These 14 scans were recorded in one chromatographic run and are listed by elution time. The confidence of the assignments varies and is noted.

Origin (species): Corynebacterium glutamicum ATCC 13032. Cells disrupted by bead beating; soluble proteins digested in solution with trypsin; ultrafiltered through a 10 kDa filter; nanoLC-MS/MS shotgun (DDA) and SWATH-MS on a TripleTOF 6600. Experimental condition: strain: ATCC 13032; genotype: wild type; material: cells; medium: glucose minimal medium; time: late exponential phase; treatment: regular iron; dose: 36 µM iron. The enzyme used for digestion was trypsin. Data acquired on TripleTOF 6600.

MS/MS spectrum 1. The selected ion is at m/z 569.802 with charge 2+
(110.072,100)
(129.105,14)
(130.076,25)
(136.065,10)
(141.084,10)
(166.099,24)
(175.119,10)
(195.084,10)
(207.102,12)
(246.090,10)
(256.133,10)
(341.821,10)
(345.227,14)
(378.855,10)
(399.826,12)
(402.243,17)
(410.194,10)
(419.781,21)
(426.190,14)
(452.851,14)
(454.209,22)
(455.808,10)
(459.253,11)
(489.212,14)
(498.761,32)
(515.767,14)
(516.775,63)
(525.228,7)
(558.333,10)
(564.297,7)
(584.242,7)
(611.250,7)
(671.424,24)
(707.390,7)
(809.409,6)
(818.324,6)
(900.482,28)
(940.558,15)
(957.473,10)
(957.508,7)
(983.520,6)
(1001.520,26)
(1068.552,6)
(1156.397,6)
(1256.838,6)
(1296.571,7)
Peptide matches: {"HTGGDLAAALGR": 0.99}
Elemental formula: C47H79N17O16 | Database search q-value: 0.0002 | Organism: Corynebacterium glutamicum
What each peak is: 175.12: y1, 345.23: y3, 558.33: y6, 671.42: y7, 900.48: y10, 1001.52: y11, 983.52: y11-H2O, 110.07: H immonium

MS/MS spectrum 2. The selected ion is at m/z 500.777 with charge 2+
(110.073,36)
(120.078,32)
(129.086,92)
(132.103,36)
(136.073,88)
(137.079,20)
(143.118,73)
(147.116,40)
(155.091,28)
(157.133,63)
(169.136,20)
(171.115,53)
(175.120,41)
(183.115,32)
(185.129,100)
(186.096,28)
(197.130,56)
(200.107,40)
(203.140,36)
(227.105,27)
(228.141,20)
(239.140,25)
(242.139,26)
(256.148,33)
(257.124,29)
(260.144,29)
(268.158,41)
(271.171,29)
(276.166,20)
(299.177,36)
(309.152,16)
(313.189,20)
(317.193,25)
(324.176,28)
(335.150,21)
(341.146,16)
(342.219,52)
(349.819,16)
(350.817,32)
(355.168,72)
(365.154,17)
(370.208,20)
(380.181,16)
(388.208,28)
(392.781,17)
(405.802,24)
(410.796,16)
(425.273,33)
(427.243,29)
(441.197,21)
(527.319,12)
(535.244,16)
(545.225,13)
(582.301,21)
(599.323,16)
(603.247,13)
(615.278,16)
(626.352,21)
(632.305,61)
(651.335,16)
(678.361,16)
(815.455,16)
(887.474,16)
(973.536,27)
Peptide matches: {"IAALPEQMK": 0.98}
Elemental formula: C44H77N11O13S | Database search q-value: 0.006 | Organism: Corynebacterium glutamicum
What each peak is: 147.12: y1, 535.24: y4, 632.31: y5, 887.47: y8, 185.13: b2, 260.14: y2-H2O, 615.28: y5-NH3, 157.13: a2

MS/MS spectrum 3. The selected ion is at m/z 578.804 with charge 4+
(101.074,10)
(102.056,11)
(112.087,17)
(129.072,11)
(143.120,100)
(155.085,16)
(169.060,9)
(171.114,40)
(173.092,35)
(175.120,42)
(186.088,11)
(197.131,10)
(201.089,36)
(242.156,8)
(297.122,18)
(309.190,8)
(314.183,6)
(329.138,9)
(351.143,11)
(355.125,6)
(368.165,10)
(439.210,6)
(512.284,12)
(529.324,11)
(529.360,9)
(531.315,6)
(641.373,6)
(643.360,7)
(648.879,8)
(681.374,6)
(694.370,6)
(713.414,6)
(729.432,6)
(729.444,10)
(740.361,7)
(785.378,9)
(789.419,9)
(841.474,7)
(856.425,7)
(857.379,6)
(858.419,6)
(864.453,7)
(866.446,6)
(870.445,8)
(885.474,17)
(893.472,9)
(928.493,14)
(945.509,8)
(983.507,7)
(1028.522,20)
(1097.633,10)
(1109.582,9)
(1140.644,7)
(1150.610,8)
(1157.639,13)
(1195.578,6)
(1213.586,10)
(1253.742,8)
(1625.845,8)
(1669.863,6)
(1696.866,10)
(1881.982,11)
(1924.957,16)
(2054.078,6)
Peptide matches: no peptide assigned

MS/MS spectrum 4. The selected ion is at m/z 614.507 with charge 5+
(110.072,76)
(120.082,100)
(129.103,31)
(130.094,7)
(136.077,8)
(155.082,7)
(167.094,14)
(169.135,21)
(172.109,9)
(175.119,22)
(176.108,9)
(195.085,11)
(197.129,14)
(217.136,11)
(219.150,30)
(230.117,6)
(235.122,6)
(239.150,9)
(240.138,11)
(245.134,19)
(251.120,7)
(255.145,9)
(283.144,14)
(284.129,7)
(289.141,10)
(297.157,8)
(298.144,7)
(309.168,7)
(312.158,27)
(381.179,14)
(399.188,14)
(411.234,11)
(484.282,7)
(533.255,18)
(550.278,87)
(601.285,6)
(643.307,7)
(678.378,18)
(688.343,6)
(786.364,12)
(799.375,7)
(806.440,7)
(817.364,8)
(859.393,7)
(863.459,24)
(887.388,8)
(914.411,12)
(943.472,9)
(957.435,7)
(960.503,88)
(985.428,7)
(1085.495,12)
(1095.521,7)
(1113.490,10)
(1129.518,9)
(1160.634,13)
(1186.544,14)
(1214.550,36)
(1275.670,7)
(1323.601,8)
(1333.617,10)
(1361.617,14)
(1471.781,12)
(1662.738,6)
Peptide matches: {"VFTQADRDEAQAAGHPVDSLPGQKPFMR": 0.90}
Elemental formula: C133H206N40O42S | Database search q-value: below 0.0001 | Organism: Corynebacterium glutamicum
What each peak is: 175.12: y1, 550.28: y4, 678.38: y5, 806.44: y6, 863.46: y7, 960.50: y8, 1160.63: y10, 1275.67: y11, 1471.78: y13, 799.38: b15 2+, 533.26: b15 3+, 943.47: y8-NH3, 219.15: a2, 155.08: internal PG, 169.14: internal PV-CO, 197.13: internal PV, 230.12: internal TQ, 235.12: internal HP, 283.14: internal PGQ, 312.16: internal PVD, 399.19: internal PVDS, 411.23: internal PGQK, 110.07: H immonium, 120.08: F immonium

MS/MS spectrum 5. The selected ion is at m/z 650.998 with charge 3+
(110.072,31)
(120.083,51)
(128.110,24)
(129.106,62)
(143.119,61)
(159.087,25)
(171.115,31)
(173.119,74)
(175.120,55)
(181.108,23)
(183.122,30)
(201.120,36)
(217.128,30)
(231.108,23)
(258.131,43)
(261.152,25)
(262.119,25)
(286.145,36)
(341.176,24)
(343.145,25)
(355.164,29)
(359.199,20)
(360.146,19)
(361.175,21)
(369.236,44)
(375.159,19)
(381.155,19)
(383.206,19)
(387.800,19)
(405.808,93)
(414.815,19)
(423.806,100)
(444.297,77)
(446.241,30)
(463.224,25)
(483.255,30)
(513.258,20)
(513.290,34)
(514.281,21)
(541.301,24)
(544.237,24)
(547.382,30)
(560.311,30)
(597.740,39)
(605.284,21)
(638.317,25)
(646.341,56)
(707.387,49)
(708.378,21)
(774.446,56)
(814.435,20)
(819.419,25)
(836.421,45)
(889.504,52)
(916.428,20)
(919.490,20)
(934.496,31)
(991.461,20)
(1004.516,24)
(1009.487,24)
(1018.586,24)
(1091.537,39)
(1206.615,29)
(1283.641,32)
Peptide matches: {"VTGVEFNLSDDKTAAEVR": 0.90}
Elemental formula: C83H135N23O31 | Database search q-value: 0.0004 | Organism: Corynebacterium glutamicum
What each peak is: 175.12: y1, 646.34: y6, 774.45: y7, 1004.52: y9, 1091.54: y10, 201.12: b2, 120.08: F immonium

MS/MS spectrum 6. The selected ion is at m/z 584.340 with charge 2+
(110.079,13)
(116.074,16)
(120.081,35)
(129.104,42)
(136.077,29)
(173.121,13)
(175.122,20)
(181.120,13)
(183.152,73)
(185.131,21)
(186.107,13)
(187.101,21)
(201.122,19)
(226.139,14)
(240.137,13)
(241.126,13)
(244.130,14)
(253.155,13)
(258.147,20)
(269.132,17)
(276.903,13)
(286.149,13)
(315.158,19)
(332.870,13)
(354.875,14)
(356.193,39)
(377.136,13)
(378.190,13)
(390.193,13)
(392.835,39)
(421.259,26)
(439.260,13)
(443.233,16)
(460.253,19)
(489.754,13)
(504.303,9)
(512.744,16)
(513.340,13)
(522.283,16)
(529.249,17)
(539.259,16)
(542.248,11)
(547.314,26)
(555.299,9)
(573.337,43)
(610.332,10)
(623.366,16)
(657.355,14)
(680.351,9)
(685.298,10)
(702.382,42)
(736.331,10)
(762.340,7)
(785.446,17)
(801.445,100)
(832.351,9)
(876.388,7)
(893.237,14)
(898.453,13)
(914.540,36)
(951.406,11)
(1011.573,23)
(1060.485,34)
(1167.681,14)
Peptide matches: {"GVPIVEISPTR": 0.99}
Elemental formula: C52H90N14O16 | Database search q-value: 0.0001 | Organism: Corynebacterium glutamicum
What each peak is: 460.25: y4, 573.34: y5, 702.38: y6, 801.45: y7, 914.54: y8, 1011.57: y9, 356.19: y3-NH3, 443.23: y4-NH3, 547.31: y10-NH3 2+, 129.10: a2, 1167.68: p

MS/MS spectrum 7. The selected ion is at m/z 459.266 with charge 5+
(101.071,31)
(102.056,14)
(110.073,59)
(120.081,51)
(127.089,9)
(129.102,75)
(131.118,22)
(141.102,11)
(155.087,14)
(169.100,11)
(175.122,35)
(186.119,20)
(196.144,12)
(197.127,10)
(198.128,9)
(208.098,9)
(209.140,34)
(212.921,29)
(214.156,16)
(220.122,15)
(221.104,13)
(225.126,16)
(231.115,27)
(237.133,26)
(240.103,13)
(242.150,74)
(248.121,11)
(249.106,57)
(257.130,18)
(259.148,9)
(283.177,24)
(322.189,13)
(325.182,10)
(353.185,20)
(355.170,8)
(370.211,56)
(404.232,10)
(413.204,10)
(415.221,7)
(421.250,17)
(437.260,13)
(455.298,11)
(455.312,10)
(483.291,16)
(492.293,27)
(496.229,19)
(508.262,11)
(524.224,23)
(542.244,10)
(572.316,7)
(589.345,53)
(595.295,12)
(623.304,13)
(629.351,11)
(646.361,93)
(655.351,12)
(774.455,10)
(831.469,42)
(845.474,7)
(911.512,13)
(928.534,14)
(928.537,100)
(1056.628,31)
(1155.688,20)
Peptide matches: {"LQQIIEFQHVKPGKGPAFVR": 0.99}
Elemental formula: C107H170N30O26 | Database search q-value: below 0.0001 | Organism: Corynebacterium glutamicum
What each peak is: 175.12: y1, 421.25: y3, 492.29: y4, 589.35: y5, 646.36: y6, 774.46: y7, 831.47: y8, 928.54: y9, 1056.63: y10, 1155.69: y11, 242.15: b2, 370.21: b3, 483.29: b4, 404.23: y3-NH3, 572.32: y5-NH3, 629.35: y6-NH3, 911.51: y9-NH3, 225.13: b2-NH3, 353.19: b3-NH3, 214.16: a2, 455.30: a4, 209.14: internal HV-CO, 237.13: internal HV, 283.18: internal KPG, 101.07: Q immonium, 102.06: E immonium, 110.07: H immonium, 120.08: F immonium

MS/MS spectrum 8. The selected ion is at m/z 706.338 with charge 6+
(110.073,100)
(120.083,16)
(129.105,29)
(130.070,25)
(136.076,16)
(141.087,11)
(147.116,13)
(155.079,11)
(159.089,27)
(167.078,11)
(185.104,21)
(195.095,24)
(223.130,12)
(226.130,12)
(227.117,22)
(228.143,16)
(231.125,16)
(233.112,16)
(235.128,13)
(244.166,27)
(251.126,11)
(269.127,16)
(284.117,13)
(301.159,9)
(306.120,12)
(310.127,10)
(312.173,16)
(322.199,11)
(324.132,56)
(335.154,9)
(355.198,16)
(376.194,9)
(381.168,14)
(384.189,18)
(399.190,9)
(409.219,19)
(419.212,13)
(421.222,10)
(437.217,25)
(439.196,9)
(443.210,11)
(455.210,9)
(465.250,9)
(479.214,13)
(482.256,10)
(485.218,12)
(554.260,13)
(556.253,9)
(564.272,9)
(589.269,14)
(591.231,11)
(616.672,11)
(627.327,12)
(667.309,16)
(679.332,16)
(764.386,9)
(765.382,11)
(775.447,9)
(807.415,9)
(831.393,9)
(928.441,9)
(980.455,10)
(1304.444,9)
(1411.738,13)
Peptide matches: {"ADHLLEQYEEKHGHPPVNGLADINDPETGQPGNWTEPK": 0.60}
What each peak is: 244.17: y2, 831.39: y7, 928.44: y8, 324.13: b3, 437.22: b4, 679.33: b6, 807.42: b7, 355.20: y3-H2O, 306.12: b3-H2O, 419.21: b4-H2O, 409.22: a4, 269.13: internal PGN, 384.19: internal TGQP, 465.25: internal PPVNG, 556.25: internal PGNWT, 110.07: H immonium, 136.08: Y immonium

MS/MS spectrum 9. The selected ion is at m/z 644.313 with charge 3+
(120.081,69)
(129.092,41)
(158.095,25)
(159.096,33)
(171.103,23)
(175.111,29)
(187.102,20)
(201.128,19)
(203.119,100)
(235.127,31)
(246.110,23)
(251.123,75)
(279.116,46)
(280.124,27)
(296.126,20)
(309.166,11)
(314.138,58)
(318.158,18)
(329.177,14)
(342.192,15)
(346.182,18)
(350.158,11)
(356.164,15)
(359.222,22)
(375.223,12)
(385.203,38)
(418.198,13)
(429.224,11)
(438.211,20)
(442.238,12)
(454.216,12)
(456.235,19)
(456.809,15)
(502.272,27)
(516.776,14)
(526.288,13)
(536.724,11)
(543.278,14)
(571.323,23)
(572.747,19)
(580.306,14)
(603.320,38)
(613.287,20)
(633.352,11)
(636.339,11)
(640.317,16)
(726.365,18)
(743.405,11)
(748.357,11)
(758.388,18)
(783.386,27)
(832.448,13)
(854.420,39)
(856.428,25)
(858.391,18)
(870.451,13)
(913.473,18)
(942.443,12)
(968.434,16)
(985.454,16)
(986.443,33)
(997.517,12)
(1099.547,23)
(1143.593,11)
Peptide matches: {"FMAAPTDVLMAGSHGVGGGR": 0.90}
Elemental formula: C82H131N25O25S2 | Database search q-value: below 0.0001 | Organism: Corynebacterium glutamicum
What each peak is: 346.18: y4, 502.27: y6, 726.37: y8, 783.39: y9, 854.42: y10, 985.45: y11, 279.12: b2, 350.16: b3, 158.10: y1-NH3, 968.43: y11-NH3, 251.12: a2, 526.29: internal PTDVL, 120.08: F immonium

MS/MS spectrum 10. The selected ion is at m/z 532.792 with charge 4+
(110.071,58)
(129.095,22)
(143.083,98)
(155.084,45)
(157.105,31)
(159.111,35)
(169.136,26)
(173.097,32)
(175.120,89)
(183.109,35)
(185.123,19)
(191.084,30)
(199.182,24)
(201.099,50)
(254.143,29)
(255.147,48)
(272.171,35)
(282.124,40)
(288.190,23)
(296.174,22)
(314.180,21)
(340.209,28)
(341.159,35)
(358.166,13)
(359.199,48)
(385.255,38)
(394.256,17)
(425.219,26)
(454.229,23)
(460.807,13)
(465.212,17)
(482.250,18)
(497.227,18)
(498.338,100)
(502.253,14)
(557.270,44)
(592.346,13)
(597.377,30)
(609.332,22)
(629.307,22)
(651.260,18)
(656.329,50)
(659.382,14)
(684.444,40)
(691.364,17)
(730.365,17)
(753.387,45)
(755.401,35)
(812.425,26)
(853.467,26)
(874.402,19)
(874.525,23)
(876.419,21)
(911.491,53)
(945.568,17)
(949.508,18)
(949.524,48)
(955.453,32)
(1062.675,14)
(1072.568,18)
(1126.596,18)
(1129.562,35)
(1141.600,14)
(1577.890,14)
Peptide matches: {"SMVTSRPDVVGVDTSVILPR": 0.90}
Elemental formula: C91H158N26O30S | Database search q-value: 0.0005 | Organism: Corynebacterium glutamicum
What each peak is: 175.12: y1, 272.17: y2, 385.26: y3, 498.34: y4, 684.44: y6, 874.40: b8, 1129.56: b11, 255.15: y2-NH3, 955.45: b9-H2O, 191.08: a2

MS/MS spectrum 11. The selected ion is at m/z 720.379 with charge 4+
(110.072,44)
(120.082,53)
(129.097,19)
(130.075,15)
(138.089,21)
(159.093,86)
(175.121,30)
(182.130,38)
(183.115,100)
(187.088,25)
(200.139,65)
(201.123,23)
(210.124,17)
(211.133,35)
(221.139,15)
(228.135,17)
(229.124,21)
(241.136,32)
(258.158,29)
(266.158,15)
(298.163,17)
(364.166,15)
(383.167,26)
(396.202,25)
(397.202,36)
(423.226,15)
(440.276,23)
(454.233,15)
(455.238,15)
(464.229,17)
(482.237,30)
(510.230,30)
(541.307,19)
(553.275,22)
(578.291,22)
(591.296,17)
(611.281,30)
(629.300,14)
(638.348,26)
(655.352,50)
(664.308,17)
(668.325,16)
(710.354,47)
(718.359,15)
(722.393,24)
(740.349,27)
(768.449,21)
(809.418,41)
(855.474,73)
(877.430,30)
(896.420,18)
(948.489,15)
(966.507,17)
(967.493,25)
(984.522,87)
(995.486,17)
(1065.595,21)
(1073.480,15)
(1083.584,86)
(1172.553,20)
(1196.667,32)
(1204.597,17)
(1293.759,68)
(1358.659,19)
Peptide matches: {"QVWVTSGHVEVFTDPLVESLNTHKR": 0.90}
Elemental formula: C129H200N36O39 | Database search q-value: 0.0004 | Organism: Corynebacterium glutamicum
What each peak is: 175.12: y1, 440.28: y3, 655.35: y5, 768.45: y6, 855.47: y7, 984.52: y8, 1083.58: y9, 1196.67: y10, 228.14: b2, 638.35: y5-NH3, 966.51: y8-H2O, 967.49: y8-NH3, 1065.60: y9-H2O, 210.12: b2-H2O, 396.20: b3-H2O, 877.43: b8-H2O, 553.28: b10-H2O 2+, 1204.60: b11-H2O, 200.14: a2, 183.12: internal VT-H2O, 201.12: internal VT, 383.17: internal TSGH, 110.07: H immonium, 120.08: F immonium, 159.09: W immonium

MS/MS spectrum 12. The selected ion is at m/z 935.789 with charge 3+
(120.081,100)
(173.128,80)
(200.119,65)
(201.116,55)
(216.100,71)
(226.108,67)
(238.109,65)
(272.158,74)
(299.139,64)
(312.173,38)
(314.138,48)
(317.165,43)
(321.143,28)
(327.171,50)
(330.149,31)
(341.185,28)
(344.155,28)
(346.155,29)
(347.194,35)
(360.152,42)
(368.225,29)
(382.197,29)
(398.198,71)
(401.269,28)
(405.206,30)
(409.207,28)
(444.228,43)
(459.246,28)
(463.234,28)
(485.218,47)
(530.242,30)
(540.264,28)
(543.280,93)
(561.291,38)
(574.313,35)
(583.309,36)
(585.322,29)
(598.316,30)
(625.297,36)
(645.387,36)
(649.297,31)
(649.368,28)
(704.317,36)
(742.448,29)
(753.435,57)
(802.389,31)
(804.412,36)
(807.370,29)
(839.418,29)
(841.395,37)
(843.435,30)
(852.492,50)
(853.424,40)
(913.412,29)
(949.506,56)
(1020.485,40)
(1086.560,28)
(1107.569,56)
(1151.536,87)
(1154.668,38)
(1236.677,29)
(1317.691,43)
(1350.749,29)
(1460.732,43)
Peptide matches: {"SQTVFIGDFPMMTDKGTFIINGTER": 0.60}
What each peak is: 405.21: y3, 949.51: y8, 1107.57: y10, 216.10: b2, 444.23: y4-H2O, 299.14: b3-H2O, 398.20: b4-H2O, 841.40: b15-NH3 2+, 120.08: F immonium

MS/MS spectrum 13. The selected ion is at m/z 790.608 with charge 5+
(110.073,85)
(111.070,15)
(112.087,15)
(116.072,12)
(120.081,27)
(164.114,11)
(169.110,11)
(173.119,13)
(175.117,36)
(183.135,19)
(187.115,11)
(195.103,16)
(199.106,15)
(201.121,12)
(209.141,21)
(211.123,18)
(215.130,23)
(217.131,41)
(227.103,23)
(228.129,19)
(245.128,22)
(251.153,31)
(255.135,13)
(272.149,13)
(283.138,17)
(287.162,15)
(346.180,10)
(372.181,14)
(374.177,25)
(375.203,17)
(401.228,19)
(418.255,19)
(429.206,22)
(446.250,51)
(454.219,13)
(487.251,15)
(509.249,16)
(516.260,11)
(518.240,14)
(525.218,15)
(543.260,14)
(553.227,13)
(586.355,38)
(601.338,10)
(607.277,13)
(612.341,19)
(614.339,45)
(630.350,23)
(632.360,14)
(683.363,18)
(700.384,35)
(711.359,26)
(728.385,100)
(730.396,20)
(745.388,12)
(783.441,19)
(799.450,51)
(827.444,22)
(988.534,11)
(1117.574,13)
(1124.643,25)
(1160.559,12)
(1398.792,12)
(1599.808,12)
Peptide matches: {"RAFAPANVPFELLHVDTGHNFPEVLEFRDNLVER": 0.60}
What each peak is: 175.12: y1, 630.35: y5, 745.39: y6, 446.25: b4, 614.34: b6, 728.39: b7, 827.44: b8, 612.34: y5-H2O, 516.26: y8-NH3 2+, 1160.56: y9-NH3, 211.12: b2-NH3, 711.36: b7-NH3, 418.26: a4, 700.38: a7, 799.45: a8, 283.14: internal PAN, 487.25: internal PFEL, 110.07: H immonium, 112.09: R-NH3 immonium, 120.08: F immonium

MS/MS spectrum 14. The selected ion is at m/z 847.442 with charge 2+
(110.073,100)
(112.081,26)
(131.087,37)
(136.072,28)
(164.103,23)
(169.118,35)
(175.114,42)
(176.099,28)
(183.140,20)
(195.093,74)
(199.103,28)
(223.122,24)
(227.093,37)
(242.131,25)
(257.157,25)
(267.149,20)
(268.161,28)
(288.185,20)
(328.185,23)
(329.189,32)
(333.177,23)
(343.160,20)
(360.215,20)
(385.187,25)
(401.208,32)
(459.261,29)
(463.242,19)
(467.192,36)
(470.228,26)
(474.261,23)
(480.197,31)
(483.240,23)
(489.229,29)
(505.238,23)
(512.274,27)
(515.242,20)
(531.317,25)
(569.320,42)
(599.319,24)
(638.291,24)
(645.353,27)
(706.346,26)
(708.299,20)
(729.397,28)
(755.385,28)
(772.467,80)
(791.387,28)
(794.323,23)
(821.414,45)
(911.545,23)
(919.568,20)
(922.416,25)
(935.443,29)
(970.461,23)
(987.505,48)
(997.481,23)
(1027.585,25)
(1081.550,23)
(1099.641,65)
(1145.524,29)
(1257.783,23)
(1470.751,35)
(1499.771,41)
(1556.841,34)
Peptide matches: {"HGGVEDLVDQIISGVR": 0.90}
Elemental formula: C72H120N22O25 | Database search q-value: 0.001 | Organism: Corynebacterium glutamicum
What each peak is: 531.32: y5, 772.47: y7, 1099.64: y10, 1499.77: y14, 1556.84: y15, 922.42: b9, 257.16: y2-NH3, 401.21: y4-NH3, 599.32: y11-NH3 2+, 328.19: internal DLV, 343.16: internal VDQ, 110.07: H immonium